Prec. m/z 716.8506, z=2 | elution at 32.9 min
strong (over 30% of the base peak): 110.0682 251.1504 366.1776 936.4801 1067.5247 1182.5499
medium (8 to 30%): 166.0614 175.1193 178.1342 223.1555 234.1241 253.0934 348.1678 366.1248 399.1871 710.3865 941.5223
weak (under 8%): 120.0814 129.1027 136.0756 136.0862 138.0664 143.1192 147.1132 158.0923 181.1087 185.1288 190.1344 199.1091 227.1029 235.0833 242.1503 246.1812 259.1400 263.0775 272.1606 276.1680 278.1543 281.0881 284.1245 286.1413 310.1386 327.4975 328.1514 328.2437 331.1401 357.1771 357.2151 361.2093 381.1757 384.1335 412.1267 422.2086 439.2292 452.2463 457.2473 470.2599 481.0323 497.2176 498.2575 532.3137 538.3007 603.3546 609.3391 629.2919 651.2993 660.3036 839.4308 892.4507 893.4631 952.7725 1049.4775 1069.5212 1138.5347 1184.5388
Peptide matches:
1. LHDMPETAVYTR [0.99]
Modifications: none
Chemical formula: C62H97N17O20S
Calculated mass: 1431.6816 Da
Precursor error: +3.5 ppm
Protein: ABC3 transporter permease C-terminal domain-containing protein (HMPREF9195_02080, A0AA87NKJ6)
Measured neutral mass: 1431.687 Da
Peak labels: 136.0756 = immonium Y | 158.0923 = y1-17 | 175.1193 = y1 | 199.1091 = int(PE-28) | 223.1555 = a2 | 227.1029 = int(PE) | 251.1504 = b2 | 253.0934 = int(HD) | 259.1400 = y2-17 | 272.1606 = int(TAV) | 276.1680 = y2 | 310.1386 = int(PET-18) | 328.1514 = int(PET) | 348.1678 = b3-18 | 366.1776 = b3 | 384.1335 = int(HDM) | 399.1871 = int(PETA) | 422.2086 = y3-17 | 439.2292 = y3 | 497.2176 = b4 | 498.2575 = int(PETAV) | 538.3007 = y4 | 609.3391 = y5 | 651.2993 = y11-18(2+) | 660.3036 = y11(2+) | 710.3865 = y6 | 839.4308 = y7 | 936.4801 = y8 | 1067.5247 = y9 | 1182.5499 = y10

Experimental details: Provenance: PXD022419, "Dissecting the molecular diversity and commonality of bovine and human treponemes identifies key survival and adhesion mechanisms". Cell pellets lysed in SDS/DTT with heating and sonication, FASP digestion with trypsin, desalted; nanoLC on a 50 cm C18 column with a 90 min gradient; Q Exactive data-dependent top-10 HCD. Experimental condition: material: cell pellet. Peptides were generated by digestion with trypsin. Analysis was carried out on Q Exactive.